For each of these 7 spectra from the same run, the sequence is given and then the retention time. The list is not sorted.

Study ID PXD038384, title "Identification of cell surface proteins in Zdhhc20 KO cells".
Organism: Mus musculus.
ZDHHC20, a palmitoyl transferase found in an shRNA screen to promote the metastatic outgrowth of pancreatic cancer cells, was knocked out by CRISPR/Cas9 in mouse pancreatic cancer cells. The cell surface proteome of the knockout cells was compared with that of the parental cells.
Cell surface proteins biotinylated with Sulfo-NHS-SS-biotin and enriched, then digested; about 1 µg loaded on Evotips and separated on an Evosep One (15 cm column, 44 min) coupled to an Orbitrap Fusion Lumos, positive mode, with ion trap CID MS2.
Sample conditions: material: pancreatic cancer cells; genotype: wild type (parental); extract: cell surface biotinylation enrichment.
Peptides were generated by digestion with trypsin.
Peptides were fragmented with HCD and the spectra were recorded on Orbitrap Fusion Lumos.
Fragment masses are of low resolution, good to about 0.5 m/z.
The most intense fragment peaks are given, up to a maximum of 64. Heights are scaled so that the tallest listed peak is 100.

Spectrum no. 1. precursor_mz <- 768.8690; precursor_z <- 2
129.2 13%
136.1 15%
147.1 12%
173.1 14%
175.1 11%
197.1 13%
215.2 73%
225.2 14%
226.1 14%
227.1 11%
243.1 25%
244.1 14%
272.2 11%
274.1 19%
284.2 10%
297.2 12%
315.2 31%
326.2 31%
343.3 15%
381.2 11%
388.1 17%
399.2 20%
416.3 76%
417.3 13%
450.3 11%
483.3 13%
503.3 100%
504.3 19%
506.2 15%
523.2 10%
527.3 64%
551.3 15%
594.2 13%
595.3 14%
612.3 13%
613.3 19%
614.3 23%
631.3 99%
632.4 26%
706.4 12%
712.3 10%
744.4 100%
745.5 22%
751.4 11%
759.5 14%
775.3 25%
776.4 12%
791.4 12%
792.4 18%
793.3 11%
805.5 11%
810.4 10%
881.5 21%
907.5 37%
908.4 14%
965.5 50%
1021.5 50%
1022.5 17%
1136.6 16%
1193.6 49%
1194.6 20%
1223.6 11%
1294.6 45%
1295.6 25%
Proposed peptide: ELTGDNYLQSPSGR 99%
What each peak is: y1 = 175.1 | y4 = 416.3 | y5 = 503.3 | y6 = 631.3 | y7 = 744.4 | y8 = 907.5 | y9 = 1021.5 | y10 = 1136.6 | y11 = 1193.6 | y12 = 1294.6 | b2 = 243.1 | y4-NH3 = 399.2 | y6-NH3 = 614.3 | b2-H2O = 225.2 | b3-H2O = 326.2 | b6-H2O = 612.3 | b7-H2O = 775.3 | a2 = 215.2 | y6-H2O or b6-NH3 = 613.3 | imm Y = 136.1 | y4 M+1 = 417.3 | y5 M+1 = 504.3 | y6 M+1 = 632.4 | y7 M+1 = 745.5 | y8 M+1 = 908.4 | y9 M+1 = 1022.5 | y11 M+1 = 1194.6 | y12 M+1 = 1295.6
Recorded at 21.4 min

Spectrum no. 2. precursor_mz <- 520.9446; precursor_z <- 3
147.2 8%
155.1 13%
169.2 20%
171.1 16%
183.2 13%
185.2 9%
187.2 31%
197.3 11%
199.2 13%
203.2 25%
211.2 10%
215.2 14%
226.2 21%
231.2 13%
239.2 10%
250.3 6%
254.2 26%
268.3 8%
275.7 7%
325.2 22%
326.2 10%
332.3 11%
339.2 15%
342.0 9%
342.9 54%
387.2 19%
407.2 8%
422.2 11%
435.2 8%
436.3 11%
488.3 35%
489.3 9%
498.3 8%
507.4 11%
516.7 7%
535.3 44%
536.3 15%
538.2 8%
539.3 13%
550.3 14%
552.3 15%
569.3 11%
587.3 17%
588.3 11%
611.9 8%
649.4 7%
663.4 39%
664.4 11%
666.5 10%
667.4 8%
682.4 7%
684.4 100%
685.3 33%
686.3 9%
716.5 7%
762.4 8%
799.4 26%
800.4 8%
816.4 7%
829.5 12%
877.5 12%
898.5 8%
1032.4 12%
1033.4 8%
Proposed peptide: LPQPVQVDPVTHCK 99%
What each peak is: y1 = 147.2 | y2 = 250.3 | y3 = 387.2 | y4 = 488.3 | y5 = 587.3 | y6 = 684.4 | y7 = 799.4 | y8 = 898.5 | y11(2+) = 611.9 | b2 = 211.2 | b3 = 339.2 | b4 = 436.3 | b5 = 535.3 | b6 = 663.4 | b7 = 762.4 | b8 = 877.5 | y5-H2O = 569.3 | a2 = 183.2 | a5 = 507.4 | y6(2+) or y9(3+) = 342.9 | y4 M+1 = 489.3 | b5 M+1 = 536.3 | b6 M+1 = 664.4 | y6 M+1 = 685.3 | y7 M+1 = 800.4
Recorded at 23.6 min

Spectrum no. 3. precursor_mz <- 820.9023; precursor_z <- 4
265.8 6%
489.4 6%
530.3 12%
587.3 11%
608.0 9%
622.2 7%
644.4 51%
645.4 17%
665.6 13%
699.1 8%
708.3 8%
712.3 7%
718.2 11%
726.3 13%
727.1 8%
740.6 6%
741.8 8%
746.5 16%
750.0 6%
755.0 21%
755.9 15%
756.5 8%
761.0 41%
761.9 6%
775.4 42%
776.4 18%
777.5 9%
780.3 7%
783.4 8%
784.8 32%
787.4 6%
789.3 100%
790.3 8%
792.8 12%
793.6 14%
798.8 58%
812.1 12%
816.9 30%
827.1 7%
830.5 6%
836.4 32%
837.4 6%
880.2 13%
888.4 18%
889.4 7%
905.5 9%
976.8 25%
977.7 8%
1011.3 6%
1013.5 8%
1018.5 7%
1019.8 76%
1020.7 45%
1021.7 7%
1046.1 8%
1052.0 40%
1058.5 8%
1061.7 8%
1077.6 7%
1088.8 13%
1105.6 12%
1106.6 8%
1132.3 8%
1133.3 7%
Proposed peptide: GAPPAREPELSHSGSERPEHTGLLMGGPSGGGR 99%
What each peak is: y6 = 530.3 | y6(2+) = 265.8 | y7 = 587.3 | y8 = 644.4 | y9 = 775.4 | y10 = 888.4 | y12 = 1058.5 | y20(2+) = 976.8 | y22(2+) = 1088.8 | y22(3+) = 726.3 | b9 = 905.5 | b10 = 1018.5 | b11 = 1105.6 | b13(2+) = 665.6 | b17(2+) = 880.2 | b20(2+) = 1061.7 | b21(3+) = 741.8 | b22(3+) = 761.0 | b23(3+) = 798.8 | y8 M+1 = 645.4 | y10 M+1 = 889.4 | b11 M+1 = 1106.6
Recorded at 17.4 min

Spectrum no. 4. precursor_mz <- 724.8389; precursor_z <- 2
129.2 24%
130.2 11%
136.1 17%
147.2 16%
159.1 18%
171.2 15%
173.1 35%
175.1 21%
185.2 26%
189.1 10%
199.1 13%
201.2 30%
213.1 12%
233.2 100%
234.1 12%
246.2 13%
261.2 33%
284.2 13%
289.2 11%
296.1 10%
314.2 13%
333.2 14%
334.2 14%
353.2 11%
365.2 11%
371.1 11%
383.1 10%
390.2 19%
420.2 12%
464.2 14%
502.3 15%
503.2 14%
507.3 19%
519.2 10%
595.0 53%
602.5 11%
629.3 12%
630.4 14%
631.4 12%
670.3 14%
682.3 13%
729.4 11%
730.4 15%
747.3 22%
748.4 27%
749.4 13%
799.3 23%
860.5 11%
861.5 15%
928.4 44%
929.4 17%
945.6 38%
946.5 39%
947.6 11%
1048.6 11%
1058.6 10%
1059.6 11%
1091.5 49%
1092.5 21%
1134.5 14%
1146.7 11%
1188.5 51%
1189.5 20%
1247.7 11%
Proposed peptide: IFPYEEYSSWK 99%
What each peak is: y1 = 147.2 | y2 = 333.2 | y3 = 420.2 | y4 = 507.3 | y5 = 670.3 | y6 = 799.3 | y7 = 928.4 | y8 = 1091.5 | y9 = 1188.5 | y9(2+) = 595.0 | b2 = 261.2 | y1-H2O = 129.2 | a2 = 233.2 | imm Y = 136.1 | imm W = 159.1 | y7 M+1 = 929.4 | y8 M+1 = 1092.5 | y9 M+1 = 1189.5
Recorded at 34.1 min

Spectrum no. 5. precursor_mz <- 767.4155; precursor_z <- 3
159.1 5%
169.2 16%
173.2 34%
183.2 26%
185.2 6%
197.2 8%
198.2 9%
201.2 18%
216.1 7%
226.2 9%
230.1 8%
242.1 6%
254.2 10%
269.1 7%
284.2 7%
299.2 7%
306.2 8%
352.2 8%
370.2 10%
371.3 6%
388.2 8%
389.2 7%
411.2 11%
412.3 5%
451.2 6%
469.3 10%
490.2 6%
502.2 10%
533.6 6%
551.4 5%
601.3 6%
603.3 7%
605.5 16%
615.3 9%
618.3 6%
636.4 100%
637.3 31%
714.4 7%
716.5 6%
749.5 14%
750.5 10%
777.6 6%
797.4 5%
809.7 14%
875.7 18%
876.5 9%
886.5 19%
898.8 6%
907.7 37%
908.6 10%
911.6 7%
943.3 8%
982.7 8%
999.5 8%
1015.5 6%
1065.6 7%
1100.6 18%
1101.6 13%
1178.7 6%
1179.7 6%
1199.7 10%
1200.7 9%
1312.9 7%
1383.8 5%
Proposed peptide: VTAGSAPVSM[Oxidation]ALVTIHIPQYTK 99%
What each peak is: y3 = 411.2 | y5 = 636.4 | y6 = 749.5 | y7 = 886.5 | y8 = 999.5 | y9 = 1100.6 | y10 = 1199.7 | y11 = 1312.9 | y12 = 1383.8 | y14(2+) = 809.7 | y16(2+) = 907.7 | y16(3+) = 605.5 | y17(2+) = 943.3 | b2 = 201.2 | y2-H2O = 230.1 | y5-H2O = 618.3 | b2-H2O = 183.2 | b3-H2O = 254.2 | b6-H2O = 469.3 | a2 = 173.2 | a5 = 388.2 | y5 M+1 = 637.3
Recorded at 32.5 min

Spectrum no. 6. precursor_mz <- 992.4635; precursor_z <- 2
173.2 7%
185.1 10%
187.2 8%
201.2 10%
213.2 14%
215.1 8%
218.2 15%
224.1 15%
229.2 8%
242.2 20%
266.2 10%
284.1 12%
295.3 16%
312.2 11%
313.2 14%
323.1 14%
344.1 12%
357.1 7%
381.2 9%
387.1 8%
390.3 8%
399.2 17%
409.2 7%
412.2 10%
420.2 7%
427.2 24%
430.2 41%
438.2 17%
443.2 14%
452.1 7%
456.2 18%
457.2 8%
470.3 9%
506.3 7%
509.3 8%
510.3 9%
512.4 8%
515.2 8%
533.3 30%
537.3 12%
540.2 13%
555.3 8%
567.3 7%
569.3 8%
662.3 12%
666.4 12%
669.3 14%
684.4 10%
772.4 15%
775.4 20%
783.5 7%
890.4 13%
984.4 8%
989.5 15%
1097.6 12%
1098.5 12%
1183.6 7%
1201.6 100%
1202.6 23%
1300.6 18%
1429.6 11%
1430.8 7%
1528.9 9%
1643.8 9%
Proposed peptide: GPSVDVEVPDVDLECPDAK 99%
What each peak is: y2 = 218.2 | y4 = 430.2 | y5 = 533.3 | y6 = 662.3 | y7 = 775.4 | y8 = 890.4 | y9 = 989.5 | y11 = 1201.6 | y12 = 1300.6 | y13 = 1429.6 | y14 = 1528.9 | y15 = 1643.8 | b3 = 242.2 | b5 = 456.2 | b6 = 555.3 | b7 = 684.4 | b8 = 783.5 | y2-NH3 = 201.2 | y4-H2O = 412.2 | y5-H2O = 515.2 | y11-H2O = 1183.6 | b3-H2O = 224.1 | b4-H2O = 323.1 | b5-H2O = 438.2 | b6-H2O = 537.3 | b7-H2O = 666.4 | a4 = 313.2 | y11 M+1 = 1202.6 | y13 M+1 = 1430.8
Recorded at 32.3 min

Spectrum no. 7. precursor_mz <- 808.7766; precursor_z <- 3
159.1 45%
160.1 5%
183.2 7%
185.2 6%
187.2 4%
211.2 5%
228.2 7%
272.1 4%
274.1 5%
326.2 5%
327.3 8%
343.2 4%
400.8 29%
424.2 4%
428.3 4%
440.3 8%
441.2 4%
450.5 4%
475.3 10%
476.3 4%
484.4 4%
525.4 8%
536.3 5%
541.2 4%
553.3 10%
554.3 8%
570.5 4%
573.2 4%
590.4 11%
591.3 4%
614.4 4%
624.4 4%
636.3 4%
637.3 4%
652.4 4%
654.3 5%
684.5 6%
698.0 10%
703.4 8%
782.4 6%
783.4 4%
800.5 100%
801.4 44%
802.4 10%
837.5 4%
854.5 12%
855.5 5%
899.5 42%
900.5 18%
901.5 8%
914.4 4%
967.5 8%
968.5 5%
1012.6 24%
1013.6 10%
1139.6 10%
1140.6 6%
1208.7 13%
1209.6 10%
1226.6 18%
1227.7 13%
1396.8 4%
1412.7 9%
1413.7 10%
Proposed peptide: KVVNLNGELGDSWIVPLDNLTK 99%
What each peak is: y4 = 475.3 | y5 = 590.4 | y6 = 703.4 | y7 = 800.5 | y7(2+) = 400.8 | y8 = 899.5 | y9 = 1012.6 | b2 = 228.2 | b3 = 327.3 | b8 = 854.5 | b9 = 967.5 | b9(2+) = 484.4 | b11(2+) = 570.5 | b12 = 1226.6 | b13 = 1412.7 | y7-H2O = 782.4 | b2-NH3 = 211.2 | b4-NH3 = 424.2 | b5-H2O = 536.3 | b8-NH3 = 837.5 | b12-H2O = 1208.7 | b13-H2O(2+) = 698.0 | b11 or b21(2+) = 1139.6 | imm W = 159.1 | y4 M+1 = 476.3 | y5 M+1 = 591.3 | y7-H2O M+1 = 783.4 | y7 M+1 = 801.4 | b8 M+1 = 855.5 | y8 M+1 = 900.5 | b9 M+1 = 968.5 | y9 M+1 = 1013.6 | b12-H2O M+1 = 1209.6 | b12 M+1 = 1227.7
Recorded at 41.7 min